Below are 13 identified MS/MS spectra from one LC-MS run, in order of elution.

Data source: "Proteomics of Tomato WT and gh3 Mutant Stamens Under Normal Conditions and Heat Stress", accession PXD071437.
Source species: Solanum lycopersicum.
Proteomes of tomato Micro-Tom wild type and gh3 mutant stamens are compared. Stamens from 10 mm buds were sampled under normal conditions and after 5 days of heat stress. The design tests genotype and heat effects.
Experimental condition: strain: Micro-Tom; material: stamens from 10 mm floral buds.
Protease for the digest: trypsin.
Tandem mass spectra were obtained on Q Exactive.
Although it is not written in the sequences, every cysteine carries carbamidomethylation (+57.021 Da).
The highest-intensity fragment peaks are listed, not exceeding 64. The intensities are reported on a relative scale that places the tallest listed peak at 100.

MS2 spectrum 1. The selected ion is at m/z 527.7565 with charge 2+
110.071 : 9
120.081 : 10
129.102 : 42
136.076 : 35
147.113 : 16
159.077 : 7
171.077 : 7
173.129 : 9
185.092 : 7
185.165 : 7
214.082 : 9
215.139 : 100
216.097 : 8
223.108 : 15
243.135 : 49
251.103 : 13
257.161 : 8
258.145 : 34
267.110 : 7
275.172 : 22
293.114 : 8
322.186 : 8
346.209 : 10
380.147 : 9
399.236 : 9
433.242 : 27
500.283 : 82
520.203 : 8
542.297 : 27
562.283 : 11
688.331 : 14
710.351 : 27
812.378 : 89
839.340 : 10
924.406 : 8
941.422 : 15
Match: LESYESAQK (0.99)
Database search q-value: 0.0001; Measured neutral mass: 1053.498 Da; Order not shown by the fragments: S3-Y4
Interpreted peaks:
110.071 : 9 ?
120.081 : 10 ?
129.102 : 42 y1-18
136.076 : 35 imm Y
147.113 : 16 y1
159.077 : 7 internal SA
171.077 : 7 ?
173.129 : 9 ?
185.092 : 7 ?
185.165 : 7 ?
214.082 : 9 ?
215.139 : 100 a2
216.097 : 8 ?
223.108 : 15 internal SY-28
243.135 : 49 b2
251.103 : 13 internal SY
257.161 : 8 y2-18
258.145 : 34 y2-17
267.110 : 7 ?
275.172 : 22 y2
293.114 : 8 internal YE
322.186 : 8 ?
346.209 : 10 y3
380.147 : 9 internal ESY
399.236 : 9 ?
433.242 : 27 y4
500.283 : 82 ?
520.203 : 8 ?
542.297 : 27 ?
562.283 : 11 y5
688.331 : 14 ?
710.351 : 27 ?
812.378 : 89 y7
839.340 : 10 ?
924.406 : 8 ?
941.422 : 15 y8

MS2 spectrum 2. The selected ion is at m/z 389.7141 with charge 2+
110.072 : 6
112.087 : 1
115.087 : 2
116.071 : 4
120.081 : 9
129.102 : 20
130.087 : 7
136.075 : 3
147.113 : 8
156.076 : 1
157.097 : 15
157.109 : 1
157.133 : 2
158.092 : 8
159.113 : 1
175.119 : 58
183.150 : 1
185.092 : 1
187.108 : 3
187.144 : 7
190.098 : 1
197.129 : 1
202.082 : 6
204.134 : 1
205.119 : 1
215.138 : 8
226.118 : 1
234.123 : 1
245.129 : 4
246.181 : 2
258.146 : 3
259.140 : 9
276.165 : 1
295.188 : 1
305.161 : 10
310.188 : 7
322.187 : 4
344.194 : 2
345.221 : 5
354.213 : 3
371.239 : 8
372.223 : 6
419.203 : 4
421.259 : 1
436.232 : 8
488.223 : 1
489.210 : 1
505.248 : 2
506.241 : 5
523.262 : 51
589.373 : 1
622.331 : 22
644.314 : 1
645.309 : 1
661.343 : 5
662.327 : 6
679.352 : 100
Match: VGVSNFR (0.99)
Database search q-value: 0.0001; Measured neutral mass: 777.414 Da; Order not shown by the fragments: none
Interpreted peaks:
110.072 : 6 ?
112.087 : 1 imm R-17
115.087 : 2 ?
116.071 : 4 ?
120.081 : 9 imm F
129.102 : 20 a2
130.087 : 7 ?
136.075 : 3 ?
147.113 : 8 ?
156.076 : 1 ?
157.097 : 15 b2
157.109 : 1 y1-18
157.133 : 2 ?
158.092 : 8 y1-17
159.113 : 1 internal VS-28
175.119 : 58 y1
183.150 : 1 ?
185.092 : 1 ?
187.108 : 3 internal VS
187.144 : 7 ?
190.098 : 1 ?
197.129 : 1 ?
202.082 : 6 internal SN
204.134 : 1 ?
205.119 : 1 ?
215.138 : 8 ?
226.118 : 1 ?
234.123 : 1 ?
245.129 : 4 ?
246.181 : 2 ?
258.146 : 3 ?
259.140 : 9 ?
276.165 : 1 ?
295.188 : 1 ?
305.161 : 10 y2-17
310.188 : 7 ?
322.187 : 4 y2
344.194 : 2 ?
345.221 : 5 ?
354.213 : 3 ?
371.239 : 8 ?
372.223 : 6 ?
419.203 : 4 y3-17
421.259 : 1 ?
436.232 : 8 y3
488.223 : 1 ?
489.210 : 1 ?
505.248 : 2 y4-18
506.241 : 5 y4-17
523.262 : 51 y4
589.373 : 1 ?
622.331 : 22 y5
644.314 : 1 ?
645.309 : 1 ?
661.343 : 5 y6-18
662.327 : 6 y6-17
679.352 : 100 y6

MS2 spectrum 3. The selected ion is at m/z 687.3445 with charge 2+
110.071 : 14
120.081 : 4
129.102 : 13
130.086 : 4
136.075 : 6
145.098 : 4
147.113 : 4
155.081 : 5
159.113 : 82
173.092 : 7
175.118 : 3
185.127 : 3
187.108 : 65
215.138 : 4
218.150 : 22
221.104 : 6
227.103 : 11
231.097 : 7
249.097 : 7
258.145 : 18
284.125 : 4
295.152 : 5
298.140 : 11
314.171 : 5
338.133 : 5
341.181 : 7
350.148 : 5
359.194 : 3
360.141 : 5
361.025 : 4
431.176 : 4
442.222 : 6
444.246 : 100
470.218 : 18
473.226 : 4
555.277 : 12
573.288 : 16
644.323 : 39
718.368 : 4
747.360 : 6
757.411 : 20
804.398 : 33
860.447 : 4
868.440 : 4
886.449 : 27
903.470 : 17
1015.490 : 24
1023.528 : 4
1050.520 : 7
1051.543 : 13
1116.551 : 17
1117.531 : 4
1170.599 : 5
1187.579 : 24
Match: SVATEELAEPEAK (0.99)
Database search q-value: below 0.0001; Measured neutral mass: 1372.674 Da; Order not shown by the fragments: S1-V2, P10-E11
Interpreted peaks:
110.071 : 14 ?
120.081 : 4 ?
129.102 : 13 y1-18
130.086 : 4 y1-17
136.075 : 6 ?
145.098 : 4 internal AT-28
147.113 : 4 y1
155.081 : 5 internal AT-18
159.113 : 82 a2
173.092 : 7 internal AT
175.118 : 3 ?
185.127 : 3 internal LA
187.108 : 65 b2
215.138 : 4 ?
218.150 : 22 y2
221.104 : 6 ?
227.103 : 11 internal EP
231.097 : 7 internal TE
249.097 : 7 ?
258.145 : 18 b3
284.125 : 4 ?
295.152 : 5 ?
298.140 : 11 internal AEP
314.171 : 5 internal ELA
338.133 : 5 ?
341.181 : 7 b4-18
350.148 : 5 ?
359.194 : 3 b4
360.141 : 5 internal TEE
361.025 : 4 ?
431.176 : 4 internal ATEE
442.222 : 6 ?
444.246 : 100 y4
470.218 : 18 b5-18
473.226 : 4 internal TEEL
555.277 : 12 y5-18
573.288 : 16 y5
644.323 : 39 y6
718.368 : 4 ?
747.360 : 6 ?
757.411 : 20 y7
804.398 : 33 ?
860.447 : 4 ?
868.440 : 4 y8-18
886.449 : 27 y8
903.470 : 17 ?
1015.490 : 24 y9
1023.528 : 4 ?
1050.520 : 7 ?
1051.543 : 13 ?
1116.551 : 17 y10
1117.531 : 4 ?
1170.599 : 5 ?
1187.579 : 24 y11

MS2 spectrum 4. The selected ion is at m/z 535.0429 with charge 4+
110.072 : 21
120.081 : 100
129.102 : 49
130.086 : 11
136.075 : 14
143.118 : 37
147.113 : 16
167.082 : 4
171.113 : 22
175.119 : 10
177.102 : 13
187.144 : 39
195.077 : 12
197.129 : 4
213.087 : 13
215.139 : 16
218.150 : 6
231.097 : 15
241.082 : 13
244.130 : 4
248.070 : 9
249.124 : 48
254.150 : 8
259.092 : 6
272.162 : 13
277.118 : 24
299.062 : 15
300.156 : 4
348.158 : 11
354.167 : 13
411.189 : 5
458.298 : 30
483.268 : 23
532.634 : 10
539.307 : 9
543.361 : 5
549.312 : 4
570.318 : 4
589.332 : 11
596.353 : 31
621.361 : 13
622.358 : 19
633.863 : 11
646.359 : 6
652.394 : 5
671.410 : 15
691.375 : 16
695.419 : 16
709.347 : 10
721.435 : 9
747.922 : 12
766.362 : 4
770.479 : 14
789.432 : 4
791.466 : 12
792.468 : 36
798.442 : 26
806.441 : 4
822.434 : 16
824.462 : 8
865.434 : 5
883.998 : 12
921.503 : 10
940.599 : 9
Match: EELGLTLDKADKEVLGHAAK (0.99)
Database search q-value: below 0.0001; Measured neutral mass: 2136.142 Da; Order not shown by the fragments: G4-L5, K9-K12, G16-A18
Interpreted peaks:
110.072 : 21 imm H
120.081 : 100 ?
129.102 : 49 y1-18
130.086 : 11 y1-17
136.075 : 14 ?
143.118 : 37 ?
147.113 : 16 y1
167.082 : 4 ?
171.113 : 22 ?
175.119 : 10 ?
177.102 : 13 ?
187.144 : 39 ?
195.077 : 12 ?
197.129 : 4 ?
213.087 : 13 ?
215.139 : 16 ?
218.150 : 6 y2
231.097 : 15 a2
241.082 : 13 b2-18
244.130 : 4 ?
248.070 : 9 ?
249.124 : 48 ?
254.150 : 8 ?
259.092 : 6 b2
272.162 : 13 y3-17
277.118 : 24 ?
299.062 : 15 ?
300.156 : 4 internal ELG
348.158 : 11 ?
354.167 : 13 b3-18
411.189 : 5 b4-18
458.298 : 30 ?
483.268 : 23 y5
532.634 : 10 y15(3+)
539.307 : 9 ?
543.361 : 5 ?
549.312 : 4 ?
570.318 : 4 ?
589.332 : 11 y17(3+)
596.353 : 31 y6
621.361 : 13 ?
622.358 : 19 ?
633.863 : 11 y12(2+)
646.359 : 6 ?
652.394 : 5 ?
671.410 : 15 ?
691.375 : 16 y13(2+)
695.419 : 16 y7
709.347 : 10 ?
721.435 : 9 ?
747.922 : 12 y14(2+)
766.362 : 4 ?
770.479 : 14 ?
789.432 : 4 y15-18(2+)
791.466 : 12 ?
792.468 : 36 ?
798.442 : 26 y15(2+)
806.441 : 4 ?
822.434 : 16 ?
824.462 : 8 y8
865.434 : 5 ?
883.998 : 12 ?
921.503 : 10 ?
940.599 : 9 ?

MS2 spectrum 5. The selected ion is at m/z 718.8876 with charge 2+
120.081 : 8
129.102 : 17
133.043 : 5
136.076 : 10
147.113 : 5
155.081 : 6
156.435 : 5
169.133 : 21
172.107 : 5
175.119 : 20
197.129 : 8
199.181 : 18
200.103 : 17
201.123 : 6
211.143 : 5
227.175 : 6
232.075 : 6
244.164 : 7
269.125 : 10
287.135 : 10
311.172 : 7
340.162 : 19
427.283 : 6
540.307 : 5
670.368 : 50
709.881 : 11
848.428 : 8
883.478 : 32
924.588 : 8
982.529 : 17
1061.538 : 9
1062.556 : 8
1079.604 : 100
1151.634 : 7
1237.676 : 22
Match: QASAPVGGVPGMPLR (0.90)
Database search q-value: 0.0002; Measured neutral mass: 1435.761 Da; Order not shown by the fragments: Q1-A2, P5-V6, G7-V9, P10-L14
Interpreted peaks:
120.081 : 8 ?
129.102 : 17 ?
133.043 : 5 ?
136.076 : 10 ?
147.113 : 5 ?
155.081 : 6 internal PG
156.435 : 5 ?
169.133 : 21 internal PV-28
172.107 : 5 a2
175.119 : 20 y1
197.129 : 8 internal PV
199.181 : 18 ?
200.103 : 17 b2
201.123 : 6 ?
211.143 : 5 internal PL
227.175 : 6 ?
232.075 : 6 ?
244.164 : 7 ?
269.125 : 10 b3-18
287.135 : 10 b3
311.172 : 7 internal PVGG
340.162 : 19 b4-18
427.283 : 6 ?
540.307 : 5 y11(2+)
670.368 : 50 y6
709.881 : 11 precursor-18(2+)
848.428 : 8 ?
883.478 : 32 y9
924.588 : 8 ?
982.529 : 17 ?
1061.538 : 9 ?
1062.556 : 8 ?
1079.604 : 100 y11
1151.634 : 7 ?
1237.676 : 22 y13

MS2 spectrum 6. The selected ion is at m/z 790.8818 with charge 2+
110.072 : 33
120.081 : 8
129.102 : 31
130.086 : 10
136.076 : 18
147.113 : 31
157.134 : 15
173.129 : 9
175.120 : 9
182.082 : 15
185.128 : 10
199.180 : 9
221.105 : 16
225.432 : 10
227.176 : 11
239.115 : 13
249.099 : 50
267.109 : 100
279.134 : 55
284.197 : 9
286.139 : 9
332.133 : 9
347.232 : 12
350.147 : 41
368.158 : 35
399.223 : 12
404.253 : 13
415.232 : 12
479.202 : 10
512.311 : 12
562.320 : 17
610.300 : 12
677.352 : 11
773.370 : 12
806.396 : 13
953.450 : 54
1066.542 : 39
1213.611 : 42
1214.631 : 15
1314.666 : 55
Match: EHTFIFEDSASGIK (0.99)
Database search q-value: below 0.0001; Measured neutral mass: 1579.749 Da; Order not shown by the fragments: E1-H2, S9-A10, S11-I13
Interpreted peaks:
110.072 : 33 imm H
120.081 : 8 imm F
129.102 : 31 y1-18
130.086 : 10 y1-17
136.076 : 18 ?
147.113 : 31 y1
157.134 : 15 ?
173.129 : 9 ?
175.120 : 9 ?
182.082 : 15 ?
185.128 : 10 ?
199.180 : 9 ?
221.105 : 16 ?
225.432 : 10 ?
227.176 : 11 ?
239.115 : 13 a2
249.099 : 50 b2-18
267.109 : 100 b2
279.134 : 55 ?
284.197 : 9 ?
286.139 : 9 ?
332.133 : 9 ?
347.232 : 12 ?
350.147 : 41 b3-18
368.158 : 35 b3
399.223 : 12 ?
404.253 : 13 y4
415.232 : 12 ?
479.202 : 10 ?
512.311 : 12 ?
562.320 : 17 y6
610.300 : 12 b5-18
677.352 : 11 y7
773.370 : 12 ?
806.396 : 13 y8
953.450 : 54 y9
1066.542 : 39 y10
1213.611 : 42 y11
1214.631 : 15 ?
1314.666 : 55 y12

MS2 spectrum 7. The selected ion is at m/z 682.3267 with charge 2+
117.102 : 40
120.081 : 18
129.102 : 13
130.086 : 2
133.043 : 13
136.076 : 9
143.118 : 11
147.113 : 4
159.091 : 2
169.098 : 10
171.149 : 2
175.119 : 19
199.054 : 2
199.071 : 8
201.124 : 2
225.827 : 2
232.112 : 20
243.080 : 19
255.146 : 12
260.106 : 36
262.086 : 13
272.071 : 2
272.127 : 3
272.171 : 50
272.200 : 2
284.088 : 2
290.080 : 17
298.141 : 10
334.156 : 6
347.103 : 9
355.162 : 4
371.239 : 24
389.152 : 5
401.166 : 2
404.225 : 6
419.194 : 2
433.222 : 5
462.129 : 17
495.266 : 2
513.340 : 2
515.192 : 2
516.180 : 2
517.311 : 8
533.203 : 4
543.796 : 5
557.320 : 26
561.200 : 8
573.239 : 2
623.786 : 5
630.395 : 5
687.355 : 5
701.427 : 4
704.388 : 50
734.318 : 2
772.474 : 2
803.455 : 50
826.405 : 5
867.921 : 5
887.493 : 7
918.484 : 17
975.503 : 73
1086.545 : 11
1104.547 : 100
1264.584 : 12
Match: VCEGDVFWVPR (0.99)
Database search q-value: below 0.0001; Measured neutral mass: 1362.639 Da; Order not shown by the fragments: none
Interpreted peaks:
117.102 : 40 ?
120.081 : 18 imm F
129.102 : 13 ?
130.086 : 2 ?
133.043 : 13 imm C(cam)
136.076 : 9 ?
143.118 : 11 ?
147.113 : 4 ?
159.091 : 2 imm W
169.098 : 10 ?
171.149 : 2 ?
175.119 : 19 y1
199.054 : 2 ?
199.071 : 8 ?
201.124 : 2 ?
225.827 : 2 ?
232.112 : 20 a2
243.080 : 19 ?
255.146 : 12 y2-17
260.106 : 36 b2
262.086 : 13 internal CE-28
272.071 : 2 internal CE-18
272.127 : 3 ?
272.171 : 50 y2
272.200 : 2 ?
284.088 : 2 ?
290.080 : 17 internal CE
298.141 : 10 ?
334.156 : 6 internal FW
347.103 : 9 internal CEG
355.162 : 4 ?
371.239 : 24 y3
389.152 : 5 b3
401.166 : 2 internal EGDV
404.225 : 6 ?
419.194 : 2 internal GDVF
433.222 : 5 internal VFW
462.129 : 17 internal CEGD
495.266 : 2 ?
513.340 : 2 ?
515.192 : 2 ?
516.180 : 2 ?
517.311 : 8 ?
533.203 : 4 a5
543.796 : 5 ?
557.320 : 26 y4
561.200 : 8 b5
573.239 : 2 ?
623.786 : 5 y10-18(2+)
630.395 : 5 ?
687.355 : 5 y5-17
701.427 : 4 ?
704.388 : 50 y5
734.318 : 2 ?
772.474 : 2 ?
803.455 : 50 y6
826.405 : 5 ?
867.921 : 5 ?
887.493 : 7 ?
918.484 : 17 y7
975.503 : 73 y8
1086.545 : 11 y9-18
1104.547 : 100 y9
1264.584 : 12 y10

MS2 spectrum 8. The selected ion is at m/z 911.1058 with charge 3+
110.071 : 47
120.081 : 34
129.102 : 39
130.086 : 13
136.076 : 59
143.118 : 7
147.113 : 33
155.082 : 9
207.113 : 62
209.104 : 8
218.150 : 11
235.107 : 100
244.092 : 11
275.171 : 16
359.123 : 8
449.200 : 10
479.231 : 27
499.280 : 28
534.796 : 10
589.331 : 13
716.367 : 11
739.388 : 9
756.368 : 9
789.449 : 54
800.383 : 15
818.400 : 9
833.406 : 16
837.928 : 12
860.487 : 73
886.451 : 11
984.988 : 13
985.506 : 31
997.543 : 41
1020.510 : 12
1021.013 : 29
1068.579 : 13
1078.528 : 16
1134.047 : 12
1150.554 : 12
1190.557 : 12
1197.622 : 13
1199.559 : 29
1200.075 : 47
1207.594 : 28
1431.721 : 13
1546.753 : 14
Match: YAVDQDAFFKDYAEAHASLSNLGAK (0.99)
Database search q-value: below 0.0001; Measured neutral mass: 2730.296 Da; Order not shown by the fragments: Y1-A2, Q5-D6, Y12-A13, S18-L19, S20-L22
Interpreted peaks:
110.071 : 47 imm H
120.081 : 34 imm F
129.102 : 39 y1-18
130.086 : 13 y1-17
136.076 : 59 imm Y
143.118 : 7 ?
147.113 : 33 y1
155.082 : 9 ?
207.113 : 62 a2
209.104 : 8 internal AH
218.150 : 11 y2
235.107 : 100 b2
244.092 : 11 internal DQ
275.171 : 16 y3
359.123 : 8 internal DQD
449.200 : 10 b4
479.231 : 27 ?
499.280 : 28 y10(2+)
534.796 : 10 y11(2+)
589.331 : 13 y6
716.367 : 11 y14(2+)
739.388 : 9 ?
756.368 : 9 ?
789.449 : 54 y8
800.383 : 15 ?
818.400 : 9 ?
833.406 : 16 ?
837.928 : 12 y16(2+)
860.487 : 73 y9
886.451 : 11 ?
984.988 : 13 y18(2+)
985.506 : 31 ?
997.543 : 41 y10
1020.510 : 12 y19(2+)
1021.013 : 29 y19(2+) iso1
1068.579 : 13 y11
1078.528 : 16 ?
1134.047 : 12 ?
1150.554 : 12 ?
1190.557 : 12 y22-18(2+)
1197.622 : 13 y12
1199.559 : 29 y22(2+)
1200.075 : 47 ?
1207.594 : 28 ?
1431.721 : 13 y14
1546.753 : 14 y15

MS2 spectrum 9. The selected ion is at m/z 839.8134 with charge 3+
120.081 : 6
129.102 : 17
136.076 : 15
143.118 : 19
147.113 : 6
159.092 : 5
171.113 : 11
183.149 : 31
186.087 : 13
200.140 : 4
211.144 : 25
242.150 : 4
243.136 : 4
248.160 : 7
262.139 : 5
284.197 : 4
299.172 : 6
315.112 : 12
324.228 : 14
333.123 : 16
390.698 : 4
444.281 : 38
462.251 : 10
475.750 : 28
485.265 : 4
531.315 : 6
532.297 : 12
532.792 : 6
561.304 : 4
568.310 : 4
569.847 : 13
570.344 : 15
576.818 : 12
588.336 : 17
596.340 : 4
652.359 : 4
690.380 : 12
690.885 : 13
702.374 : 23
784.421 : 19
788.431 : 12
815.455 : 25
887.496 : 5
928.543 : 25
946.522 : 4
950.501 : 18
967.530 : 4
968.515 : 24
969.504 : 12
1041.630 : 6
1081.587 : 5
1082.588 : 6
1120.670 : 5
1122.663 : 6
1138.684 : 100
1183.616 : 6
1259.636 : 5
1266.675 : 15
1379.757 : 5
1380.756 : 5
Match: GIIEKENPSIANIPILLNGSPVTK (0.99)
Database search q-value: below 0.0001; Measured neutral mass: 2516.418 Da; Order not shown by the fragments: G1-I2, E4-N7, P8-S9, P21-V22
Interpreted peaks:
120.081 : 6 ?
129.102 : 17 y1-18
136.076 : 15 ?
143.118 : 19 a2
147.113 : 6 y1
159.092 : 5 ?
171.113 : 11 b2
183.149 : 31 internal IP-28
186.087 : 13 internal AN
200.140 : 4 ?
211.144 : 25 internal IP
242.150 : 4 ?
243.136 : 4 internal IE
248.160 : 7 y2
262.139 : 5 ?
284.197 : 4 b3
299.172 : 6 internal IAN
315.112 : 12 ?
324.228 : 14 internal IPI
333.123 : 16 ?
390.698 : 4 ?
444.281 : 38 y4
462.251 : 10 ?
475.750 : 28 b9-18(2+)
485.265 : 4 ?
531.315 : 6 y5
532.297 : 12 b10-18(2+)
532.792 : 6 b10-17(2+)
561.304 : 4 ?
568.310 : 4 b11-17(2+)
569.847 : 13 y11(2+)
570.344 : 15 y11(2+) iso1
576.818 : 12 b11(2+)
588.336 : 17 y6
596.340 : 4 internal PSIANI
652.359 : 4 b6-18
690.380 : 12 b13(2+)
690.885 : 13 b13(2+) iso1
702.374 : 23 y7
784.421 : 19 b7
788.431 : 12 ?
815.455 : 25 y8
887.496 : 5 ?
928.543 : 25 y9
946.522 : 4 ?
950.501 : 18 b9-18
967.530 : 4 ?
968.515 : 24 b9
969.504 : 12 ?
1041.630 : 6 y10
1081.587 : 5 b10
1082.588 : 6 b10 iso1
1120.670 : 5 y11-18
1122.663 : 6 ?
1138.684 : 100 y11
1183.616 : 6 ?
1259.636 : 5 ?
1266.675 : 15 b12
1379.757 : 5 b13
1380.756 : 5 b13 iso1

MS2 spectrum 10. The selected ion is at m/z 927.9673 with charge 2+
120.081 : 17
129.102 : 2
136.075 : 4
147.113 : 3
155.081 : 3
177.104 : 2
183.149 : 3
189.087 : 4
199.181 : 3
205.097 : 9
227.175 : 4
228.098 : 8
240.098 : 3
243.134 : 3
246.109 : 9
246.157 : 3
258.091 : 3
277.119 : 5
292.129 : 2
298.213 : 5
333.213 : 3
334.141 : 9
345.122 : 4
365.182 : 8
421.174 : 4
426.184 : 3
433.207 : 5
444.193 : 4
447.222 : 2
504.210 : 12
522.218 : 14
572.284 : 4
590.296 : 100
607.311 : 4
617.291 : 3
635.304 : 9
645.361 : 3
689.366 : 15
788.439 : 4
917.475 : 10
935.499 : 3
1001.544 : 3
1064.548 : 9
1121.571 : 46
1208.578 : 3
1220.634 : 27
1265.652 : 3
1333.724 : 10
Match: TSGFEIVGFEVVPCSVK (0.99)
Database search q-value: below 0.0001; Measured neutral mass: 1853.920 Da; Order not shown by the fragments: T1-S2, F4-E5, P13-C14, S15-V16
Interpreted peaks:
120.081 : 17 imm F
129.102 : 2 y1-18
136.075 : 4 ?
147.113 : 3 y1
155.081 : 3 ?
177.104 : 2 internal GF-28
183.149 : 3 ?
189.087 : 4 b2
199.181 : 3 ?
205.097 : 9 internal GF
227.175 : 4 ?
228.098 : 8 b3-18
240.098 : 3 ?
243.134 : 3 internal EI
246.109 : 9 b3
246.157 : 3 ?
258.091 : 3 internal PC
277.119 : 5 internal FE
292.129 : 2 internal SGF
298.213 : 5 ?
333.213 : 3 y3
334.141 : 9 internal GFE
345.122 : 4 internal PCS
365.182 : 8 ?
421.174 : 4 internal SGFE
426.184 : 3 ?
433.207 : 5 internal VGFE
444.193 : 4 internal VPCS
447.222 : 2 internal GFEI
504.210 : 12 b5-18
522.218 : 14 b5
572.284 : 4 y5-18
590.296 : 100 y5
607.311 : 4 a6
617.291 : 3 b6-18
635.304 : 9 b6
645.361 : 3 ?
689.366 : 15 y6
788.439 : 4 y7
917.475 : 10 y8
935.499 : 3 ?
1001.544 : 3 ?
1064.548 : 9 y9
1121.571 : 46 y10
1208.578 : 3 ?
1220.634 : 27 y11
1265.652 : 3 b12
1333.724 : 10 y12

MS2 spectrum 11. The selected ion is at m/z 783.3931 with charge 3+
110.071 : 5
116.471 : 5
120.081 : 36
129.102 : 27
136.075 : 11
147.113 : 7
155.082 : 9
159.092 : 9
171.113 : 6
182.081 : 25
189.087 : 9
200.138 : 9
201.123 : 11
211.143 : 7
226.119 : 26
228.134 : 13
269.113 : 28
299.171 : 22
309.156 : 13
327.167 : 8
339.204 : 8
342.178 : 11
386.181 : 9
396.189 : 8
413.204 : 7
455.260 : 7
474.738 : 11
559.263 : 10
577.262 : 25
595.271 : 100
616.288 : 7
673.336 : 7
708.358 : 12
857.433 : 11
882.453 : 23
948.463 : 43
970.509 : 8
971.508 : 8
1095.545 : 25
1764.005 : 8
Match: NLNIVEDDQIVFPEEAVFEK (0.90)
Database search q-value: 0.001; Measured neutral mass: 2347.157 Da; Order not shown by the fragments: N1-L2, V5-V11, P13-E19
Interpreted peaks:
110.071 : 5 ?
116.471 : 5 ?
120.081 : 36 imm F
129.102 : 27 y1-18
136.075 : 11 ?
147.113 : 7 y1
155.082 : 9 ?
159.092 : 9 ?
171.113 : 6 ?
182.081 : 25 ?
189.087 : 9 ?
200.138 : 9 a2
201.123 : 11 ?
211.143 : 7 ?
226.119 : 26 ?
228.134 : 13 b2
269.113 : 28 ?
299.171 : 22 ?
309.156 : 13 ?
327.167 : 8 ?
339.204 : 8 ?
342.178 : 11 b3
386.181 : 9 ?
396.189 : 8 ?
413.204 : 7 ?
455.260 : 7 b4
474.738 : 11 y8(2+)
559.263 : 10 ?
577.262 : 25 ?
595.271 : 100 ?
616.288 : 7 ?
673.336 : 7 ?
708.358 : 12 ?
857.433 : 11 ?
882.453 : 23 ?
948.463 : 43 y8
970.509 : 8 ?
971.508 : 8 ?
1095.545 : 25 y9
1764.005 : 8 ?

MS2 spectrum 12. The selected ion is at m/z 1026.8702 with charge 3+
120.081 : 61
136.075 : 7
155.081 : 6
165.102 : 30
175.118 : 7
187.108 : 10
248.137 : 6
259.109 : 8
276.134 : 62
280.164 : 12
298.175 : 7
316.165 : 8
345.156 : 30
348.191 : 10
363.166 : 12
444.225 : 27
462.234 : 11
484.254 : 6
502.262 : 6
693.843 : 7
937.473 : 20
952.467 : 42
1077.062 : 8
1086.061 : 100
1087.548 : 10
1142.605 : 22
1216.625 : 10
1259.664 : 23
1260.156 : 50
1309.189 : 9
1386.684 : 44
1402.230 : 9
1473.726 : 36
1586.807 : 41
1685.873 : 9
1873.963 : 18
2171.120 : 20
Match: FQSVVSFLPTVSTVLSPEVVEREAESGGK (0.90)
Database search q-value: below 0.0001; Measured neutral mass: 3077.589 Da; Order not shown by the fragments: F1-Q2, S6-F7, P9-V11, S12-T13, P17-E25, S26-K29
Interpreted peaks:
120.081 : 61 imm F
136.075 : 7 ?
155.081 : 6 ?
165.102 : 30 ?
175.118 : 7 ?
187.108 : 10 y2-17
248.137 : 6 a2
259.109 : 8 b2-17
276.134 : 62 b2
280.164 : 12 internal PTV-18
298.175 : 7 internal PTV
316.165 : 8 ?
345.156 : 30 b3-18
348.191 : 10 y4
363.166 : 12 b3
444.225 : 27 b4-18
462.234 : 11 b4
484.254 : 6 ?
502.262 : 6 ?
693.843 : 7 y13(2+)
937.473 : 20 y18(2+)
952.467 : 42 ?
1077.062 : 8 y21-18(2+)
1086.061 : 100 y21(2+)
1087.548 : 10 ?
1142.605 : 22 y22(2+)
1216.625 : 10 ?
1259.664 : 23 y24(2+)
1260.156 : 50 y24(2+) iso1
1309.189 : 9 y25(2+)
1386.684 : 44 y13
1402.230 : 9 y27(2+)
1473.726 : 36 y14
1586.807 : 41 y15
1685.873 : 9 y16
1873.963 : 18 y18
2171.120 : 20 y21

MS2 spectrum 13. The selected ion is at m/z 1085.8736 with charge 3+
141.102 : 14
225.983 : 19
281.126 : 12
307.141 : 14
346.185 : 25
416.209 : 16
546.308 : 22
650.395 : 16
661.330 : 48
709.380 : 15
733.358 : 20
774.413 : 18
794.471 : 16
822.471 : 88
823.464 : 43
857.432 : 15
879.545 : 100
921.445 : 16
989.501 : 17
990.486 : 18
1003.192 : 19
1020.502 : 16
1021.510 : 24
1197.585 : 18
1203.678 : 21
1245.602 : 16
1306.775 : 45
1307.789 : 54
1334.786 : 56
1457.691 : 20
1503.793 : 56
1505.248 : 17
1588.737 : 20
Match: MAGRPPVLPSNNLSYAENFLYM(+15.99)LDSLGNR (0.90)
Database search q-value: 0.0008; Measured neutral mass: 3254.599 Da; Order not shown by the fragments: M1-R4, P5-V7, P9-F19, L20-Y21, S25-L26, G27-R29
Interpreted peaks:
141.102 : 14 ?
225.983 : 19 ?
281.126 : 12 ?
307.141 : 14 ?
346.185 : 25 y3
416.209 : 16 b4
546.308 : 22 y5
650.395 : 16 ?
661.330 : 48 y6
709.380 : 15 b7
733.358 : 20 ?
774.413 : 18 y7
794.471 : 16 a8
822.471 : 88 b8
823.464 : 43 ?
857.432 : 15 ?
879.545 : 100 ?
921.445 : 16 y8
989.501 : 17 ?
990.486 : 18 ?
1003.192 : 19 ?
1020.502 : 16 ?
1021.510 : 24 b19-17(2+)
1197.585 : 18 y10
1203.678 : 21 ?
1245.602 : 16 ?
1306.775 : 45 ?
1307.789 : 54 ?
1334.786 : 56 ?
1457.691 : 20 ?
1503.793 : 56 ?
1505.248 : 17 ?
1588.737 : 20 ?